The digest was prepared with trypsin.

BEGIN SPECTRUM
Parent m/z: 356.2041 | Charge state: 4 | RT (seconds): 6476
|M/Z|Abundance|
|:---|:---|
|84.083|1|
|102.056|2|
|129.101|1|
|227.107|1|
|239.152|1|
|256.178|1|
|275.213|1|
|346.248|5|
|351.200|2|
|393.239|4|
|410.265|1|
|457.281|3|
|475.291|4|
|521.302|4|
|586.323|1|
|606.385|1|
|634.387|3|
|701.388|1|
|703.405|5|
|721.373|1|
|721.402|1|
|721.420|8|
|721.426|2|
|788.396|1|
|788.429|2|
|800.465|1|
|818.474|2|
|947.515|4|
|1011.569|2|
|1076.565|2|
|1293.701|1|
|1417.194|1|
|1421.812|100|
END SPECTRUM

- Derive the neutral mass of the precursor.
  From (m/z − 1.00728) × 4 we get 1420.787 Da.

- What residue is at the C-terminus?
  Residue: lysine (K).

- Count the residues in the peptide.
  Its length is 12 residues.

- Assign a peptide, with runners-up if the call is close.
  VRHQLSPEEAKK
Reliability: secure

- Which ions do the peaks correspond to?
  84.083 imm K-NH3, 102.056 imm E, 129.101 y1-H2O, 239.152 b2-NH3, 256.178 b2, 275.213 y2, 346.248 y3, 351.200 y6 2+, 393.239 b3, 457.281 y4-H2O, 475.291 y4, 521.302 b4, 586.323 y5-H2O, 606.385 a5, 634.387 b5, 701.388 y6, 703.405 b6-H2O, 721.402 b6, 788.429 y7, 800.465 b7-H2O, 818.474 b7, 947.515 b8, 1011.569 y9-H2O, 1076.565 b9, 1421.812 precursor

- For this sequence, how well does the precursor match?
  The theoretical m/z is 356.2019, which gives an error of +6.1 ppm.

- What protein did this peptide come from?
  Cofilin-1-B (cfl1-b, P45593), residues 20 to 31.

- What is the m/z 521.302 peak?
  m/z 521.302 is b4: the first 4 residues (VRHQ), charge 1+.

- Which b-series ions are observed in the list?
  b2, b3, b4, b5, b6, b7, b8 and b9.